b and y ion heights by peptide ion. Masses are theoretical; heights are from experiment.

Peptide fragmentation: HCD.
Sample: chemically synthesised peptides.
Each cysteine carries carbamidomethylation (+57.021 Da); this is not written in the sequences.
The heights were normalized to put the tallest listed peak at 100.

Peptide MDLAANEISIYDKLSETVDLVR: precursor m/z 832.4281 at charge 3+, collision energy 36
175.12 28 y1+
247.07 100 b2+
274.19 5 y2+
360.16 50 b3+
387.27 48 y3+
431.20 10 b4+
502.30 12 y4+
580.34 6 y10++
601.37 9 y5+
702.41 26 y6+
819.44 11 y14++
831.46 14 y7+
875.98 7 y15++
918.49 76 y8+
1031.57 52 y9+
1033.04 5 y18++
1159.67 41 y10+
1274.70 33 y11+
1437.76 47 y12+
1550.84 10 y13+
1637.87 30 y14+

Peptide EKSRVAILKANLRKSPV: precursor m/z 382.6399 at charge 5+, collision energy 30
118.09 13 y1+
215.14 99 y2+
302.17 11 y3+
338.21 5 y9+++
350.23 64 y6++
366.23 10 b10+++
375.91 5 y10+++
392.74 5 b7++
407.25 20 y7++
413.60 5 y11+++
437.28 9 y12+++
442.77 100 y8++
449.28 18 b8++
506.82 83 y9++
513.33 6 b9++
551.35 8 y15+++
563.36 33 y10++
565.68 6 b15+++
586.37 5 y5+
671.38 19 b6+
699.45 6 y6+
740.46 4 b13++
784.47 9 b7+
813.49 12 y7+
884.53 20 y8+

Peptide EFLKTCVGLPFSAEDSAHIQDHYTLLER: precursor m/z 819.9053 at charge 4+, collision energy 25
175.12 3 y1+
277.12 3 b2+
304.16 2 y2+
468.24 3 b8++
524.78 2 b9++
573.30 3 b10++
609.63 1 y15+++
631.38 1 y5+
633.31 2 y16+++
646.84 1 b11++
662.32 5 y17+++
712.87 5 y11++
743.69 100 y19+++
744.36 7 b20+++
748.39 2 y12++
779.38 2 b6+
781.39 2 y20+++
791.90 6 y13++
794.44 2 y6+
800.39 2 y21+++
849.42 9 y14++
878.44 2 b7+
913.94 15 y15++
931.50 2 y7+
935.47 13 b8+
949.46 18 y16++
963.14 2 y25+++
992.97 38 y17++
995.47 1 b18++
1000.83 2 y26+++
1048.55 31 b9+
1066.51 16 y18++
1115.03 58 y19++
1116.04 6 b20++
1200.08 3 y21++
1287.67 1 y10+
1430.68 2 b25++

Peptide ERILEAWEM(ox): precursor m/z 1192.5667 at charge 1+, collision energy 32
286.15 21 b2+
512.32 11 b4+
641.36 76 b5+
712.40 14 b6+
898.48 18 b7+
1027.52 100 b8+
1063.52 19 y8+

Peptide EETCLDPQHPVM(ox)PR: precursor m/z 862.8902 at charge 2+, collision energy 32
175.12 2 y1+
259.09 12 b2+
272.17 20 y2+
360.14 9 b3+
419.21 6 y3+
489.25 40 y8++
518.28 2 y4+
520.17 7 b4+
546.77 6 y9++
603.31 2 y10++
615.33 93 y5+
633.25 3 b5+
683.32 6 y11++
733.85 12 y12++
748.28 15 b6+
752.39 30 y6+
880.45 7 y7+
973.39 6 b8+
977.50 100 y8+
1092.53 23 y9+
1110.45 14 b9+
1205.61 8 y10+
1365.64 3 y11+
1453.61 3 b12+

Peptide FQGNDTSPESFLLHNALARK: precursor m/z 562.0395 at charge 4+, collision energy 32
147.11 7 y1+
276.13 16 b2+
303.21 1 y2+
333.16 1 b3+
374.25 5 y3+
405.24 17 y7++
447.20 4 b4+
461.78 7 y8++
487.34 6 y4+
499.28 88 y13+++
518.32 8 y9++
528.29 4 y14+++
558.37 10 y5+
591.86 13 y10++
635.37 62 y11++
638.33 1 y17+++
663.27 5 b6+
672.42 24 y6+
699.90 35 y12++
748.42 100 y13++
750.31 8 b7+
791.94 15 y14++
809.47 24 y7+
842.46 4 y15++
922.56 14 y8+
1035.64 5 y9+
1269.74 1 y11+

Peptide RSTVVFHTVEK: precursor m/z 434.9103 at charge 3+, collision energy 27
147.11 34 y1+
222.63 1 b4++
272.17 3 b5++
276.16 15 y2+
307.17 35 y5++
345.19 23 b3+
375.22 13 y3+
380.70 22 y6++
414.23 40 b7++
430.24 9 y7++
444.26 100 b4+
464.75 51 b8++
476.27 52 y4+
514.29 14 b9++
543.32 90 b5+
573.81 1 y10++
578.81 69 b10++
613.33 55 y5+
690.39 75 b6+
760.40 43 y6+
827.45 4 b7+
859.47 10 y7+

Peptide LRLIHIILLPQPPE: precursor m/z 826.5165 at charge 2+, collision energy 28
148.06 1 y1+
245.11 19 y2+
270.19 1 b2+
342.17 100 y3+
430.30 5 b7++
486.84 10 b8++
496.36 1 b4+
543.38 5 b9++
567.28 6 y5+
591.91 1 b10++
633.42 2 b5+
655.94 4 b11++
680.36 2 y6+
704.46 2 b12++
746.50 3 b6+
859.59 4 b7+
972.67 7 b8+
1085.76 23 b9+
1182.81 1 b10+
1310.87 40 b11+